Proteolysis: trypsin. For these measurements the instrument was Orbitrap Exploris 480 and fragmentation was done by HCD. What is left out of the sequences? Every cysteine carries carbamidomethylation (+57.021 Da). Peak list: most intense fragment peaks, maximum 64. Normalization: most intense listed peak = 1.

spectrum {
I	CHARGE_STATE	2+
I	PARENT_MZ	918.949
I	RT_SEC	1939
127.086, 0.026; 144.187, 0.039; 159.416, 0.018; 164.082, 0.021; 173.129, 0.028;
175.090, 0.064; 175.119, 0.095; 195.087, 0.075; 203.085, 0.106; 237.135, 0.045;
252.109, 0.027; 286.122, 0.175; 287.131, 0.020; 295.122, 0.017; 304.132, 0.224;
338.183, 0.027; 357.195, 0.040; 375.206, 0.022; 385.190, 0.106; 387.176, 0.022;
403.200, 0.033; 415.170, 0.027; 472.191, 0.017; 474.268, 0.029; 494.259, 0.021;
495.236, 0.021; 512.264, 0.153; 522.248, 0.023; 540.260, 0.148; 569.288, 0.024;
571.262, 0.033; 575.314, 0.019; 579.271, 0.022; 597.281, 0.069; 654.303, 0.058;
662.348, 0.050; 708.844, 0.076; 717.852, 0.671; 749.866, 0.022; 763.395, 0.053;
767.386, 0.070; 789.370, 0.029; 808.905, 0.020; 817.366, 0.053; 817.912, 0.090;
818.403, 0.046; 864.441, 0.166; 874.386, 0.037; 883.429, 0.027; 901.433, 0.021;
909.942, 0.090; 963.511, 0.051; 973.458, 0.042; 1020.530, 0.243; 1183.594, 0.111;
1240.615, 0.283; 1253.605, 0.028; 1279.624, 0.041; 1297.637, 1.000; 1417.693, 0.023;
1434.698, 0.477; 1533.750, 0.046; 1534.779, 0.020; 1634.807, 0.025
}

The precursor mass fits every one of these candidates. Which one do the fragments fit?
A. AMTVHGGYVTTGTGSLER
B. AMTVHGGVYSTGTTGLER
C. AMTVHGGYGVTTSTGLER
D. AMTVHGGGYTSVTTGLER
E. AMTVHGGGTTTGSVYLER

C, that is, AMTVHGGYGVTTSTGLER.

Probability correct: 0.99
Peak labels: a2+ 175.090, y1+ 175.119, internal HG 195.087, b2+ 203.085, internal VH 237.135, internal HGG 252.109, b3-H2O+ 286.122, y2-NH3+ 287.131, b3+ 304.132, internal TVH 338.183, a4+ 375.206, b4-H2O+ 385.190, b4+ 403.200, internal HGGY 415.170, y4+ 474.268, a5+ 512.264, b5-H2O+ 522.248, b5+ 540.260, a6+ 569.288, y5+ 575.314, b6-H2O+ 579.271, b6+ 597.281, b7+ 654.303, y6+ 662.348, y14-H2O++ 708.844, y14++ 717.852, y7+ 763.395, a8+ 789.370, y16-H2O++ 808.905, b8+ 817.366, y16++ 817.912, y8+ 864.441, b9+ 874.386, y17++ 883.429, precursor-H2O++ 909.942, y9+ 963.511, b10+ 973.458, y10+ 1020.530, y11+ 1183.594, y12+ 1240.615, y13-H2O+ 1279.624, y13+ 1297.637, y14+ 1434.698, y16+ 1634.807